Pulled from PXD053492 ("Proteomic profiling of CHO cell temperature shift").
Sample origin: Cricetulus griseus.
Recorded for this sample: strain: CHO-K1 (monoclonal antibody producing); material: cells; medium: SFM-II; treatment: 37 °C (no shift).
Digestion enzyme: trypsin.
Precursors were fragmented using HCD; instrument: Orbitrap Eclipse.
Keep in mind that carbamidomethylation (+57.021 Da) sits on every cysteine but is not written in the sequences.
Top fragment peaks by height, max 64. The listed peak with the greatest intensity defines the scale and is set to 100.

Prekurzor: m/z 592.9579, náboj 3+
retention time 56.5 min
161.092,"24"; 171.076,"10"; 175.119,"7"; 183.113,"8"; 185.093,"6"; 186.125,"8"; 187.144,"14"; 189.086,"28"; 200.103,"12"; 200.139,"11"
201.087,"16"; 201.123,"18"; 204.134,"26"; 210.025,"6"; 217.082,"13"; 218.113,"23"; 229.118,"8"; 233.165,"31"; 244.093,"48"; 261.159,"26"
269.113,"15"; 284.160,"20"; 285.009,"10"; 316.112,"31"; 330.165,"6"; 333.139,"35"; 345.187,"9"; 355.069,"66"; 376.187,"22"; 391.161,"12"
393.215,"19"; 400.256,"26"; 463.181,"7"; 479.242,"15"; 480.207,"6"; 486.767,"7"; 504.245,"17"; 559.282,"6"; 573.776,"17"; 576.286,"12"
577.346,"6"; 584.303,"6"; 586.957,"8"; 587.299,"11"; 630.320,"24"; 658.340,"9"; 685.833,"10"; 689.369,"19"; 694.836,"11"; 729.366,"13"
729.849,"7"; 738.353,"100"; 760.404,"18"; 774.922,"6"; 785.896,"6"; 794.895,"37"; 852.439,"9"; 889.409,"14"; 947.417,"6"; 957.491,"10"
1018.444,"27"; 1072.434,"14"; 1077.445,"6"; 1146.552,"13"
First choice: STISEIKECAEEPVGK, probability 99%
Formula: C74H125N19O29S; Backbone bonds with an ion: 11 of 15; Order not shown by the fragments: S1-T2, P13-V14, G15-K16
Peak identities:
161.092 → a2
171.076 → b2-H2O
186.125 → y2-H2O
189.086 → b2
204.134 → y2
284.160 → b3-H2O
330.165 → int(ISE)
400.256 → y4
573.776 → y10++
586.957 → prec-H2O+++
630.320 → y11++
658.340 → y6
685.833 → y12-H2O++
694.836 → y12++
729.366 → y7
729.849 → y13-NH3++
738.353 → y13++
785.896 → y14-H2O++
794.895 → y14++
889.409 → y8
1018.444 → y9
1146.552 → y10